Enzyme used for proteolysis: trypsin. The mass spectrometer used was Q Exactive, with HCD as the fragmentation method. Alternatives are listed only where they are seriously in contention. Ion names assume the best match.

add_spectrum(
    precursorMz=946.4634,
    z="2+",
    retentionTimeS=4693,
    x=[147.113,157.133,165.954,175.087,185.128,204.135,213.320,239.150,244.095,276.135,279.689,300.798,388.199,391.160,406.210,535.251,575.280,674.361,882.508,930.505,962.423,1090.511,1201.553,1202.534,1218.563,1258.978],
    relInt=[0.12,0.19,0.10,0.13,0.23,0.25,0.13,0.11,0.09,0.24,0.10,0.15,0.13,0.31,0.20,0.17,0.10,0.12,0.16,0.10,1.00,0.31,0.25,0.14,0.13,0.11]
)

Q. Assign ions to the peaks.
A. y1 +K 147.113; y2 +G 204.135; y3 +W[Oxidation] 406.210; y4 +E 535.251; y8 962.423; y9 +K 1090.511; y10 +Q 1218.563; b2 +AL 185.128; b5 +FQD 575.280; b6 +V 674.361; b8 +QK 930.505; y3-H2O 388.199; y10-NH3 1201.553; a2 157.133; internal QD 244.095; internal FQ 276.135; internal FQD 391.160

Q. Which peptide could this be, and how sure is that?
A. ALFQDVQKPSQDEW[Oxidation]GK [0.90]

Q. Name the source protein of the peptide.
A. Ferritin light chain 1 (Ftl1, P02793), residues 77 to 92; the same sequence is also encoded elsewhere (other genes: 8).

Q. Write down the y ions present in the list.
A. y1, y2, y3, y4, y8, y9 and y10.

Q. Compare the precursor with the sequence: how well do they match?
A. The computed m/z is 946.4629; the error is therefore +0.6 ppm.

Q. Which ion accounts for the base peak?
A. Identity of m/z 962.423: y8 - the last 8 residues (PSQDEWGK), charge 1+.